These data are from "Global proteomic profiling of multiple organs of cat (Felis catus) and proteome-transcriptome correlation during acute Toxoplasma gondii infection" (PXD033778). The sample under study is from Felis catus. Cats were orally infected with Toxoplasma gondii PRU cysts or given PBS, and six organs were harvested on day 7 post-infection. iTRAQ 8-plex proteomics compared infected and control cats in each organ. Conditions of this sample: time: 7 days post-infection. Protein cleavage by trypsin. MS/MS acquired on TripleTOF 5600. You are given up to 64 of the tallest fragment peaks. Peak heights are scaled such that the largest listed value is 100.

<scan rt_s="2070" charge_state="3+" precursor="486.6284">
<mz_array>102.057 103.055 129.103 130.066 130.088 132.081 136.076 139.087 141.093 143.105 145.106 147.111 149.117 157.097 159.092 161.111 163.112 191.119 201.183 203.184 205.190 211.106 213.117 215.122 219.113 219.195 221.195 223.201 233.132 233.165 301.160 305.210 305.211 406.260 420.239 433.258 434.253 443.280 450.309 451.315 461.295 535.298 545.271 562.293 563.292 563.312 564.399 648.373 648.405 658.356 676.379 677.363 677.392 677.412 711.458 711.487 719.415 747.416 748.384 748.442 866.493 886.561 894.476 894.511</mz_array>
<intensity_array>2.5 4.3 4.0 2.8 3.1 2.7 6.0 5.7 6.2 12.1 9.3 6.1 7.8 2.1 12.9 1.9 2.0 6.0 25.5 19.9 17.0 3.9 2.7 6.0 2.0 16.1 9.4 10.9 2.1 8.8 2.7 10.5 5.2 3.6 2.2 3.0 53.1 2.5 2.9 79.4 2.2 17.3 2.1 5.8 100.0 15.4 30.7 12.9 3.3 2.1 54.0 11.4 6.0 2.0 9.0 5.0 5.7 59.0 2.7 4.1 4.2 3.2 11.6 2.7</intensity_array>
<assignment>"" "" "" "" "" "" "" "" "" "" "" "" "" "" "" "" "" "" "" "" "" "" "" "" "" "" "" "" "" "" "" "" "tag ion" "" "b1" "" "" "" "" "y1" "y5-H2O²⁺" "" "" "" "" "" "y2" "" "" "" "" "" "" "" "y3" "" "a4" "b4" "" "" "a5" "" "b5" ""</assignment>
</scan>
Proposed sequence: (itraq8)-DVLDFIK(itraq8)
Probability: 0.90
Elemental formula: C54[13C]14H112N14[15N]2O18; Calculated monoisotopic mass: 1456.8751 Da; Cleavages seen: 4 of 6; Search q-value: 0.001; Source protein: Zinc finger ZZ-type and EF-hand domain containing 1 (ZZEF1, A0ABI7XF61); Position in protein: 1560-1566; Organism: Felis catus; Precursor neutral mass: 1456.863 Da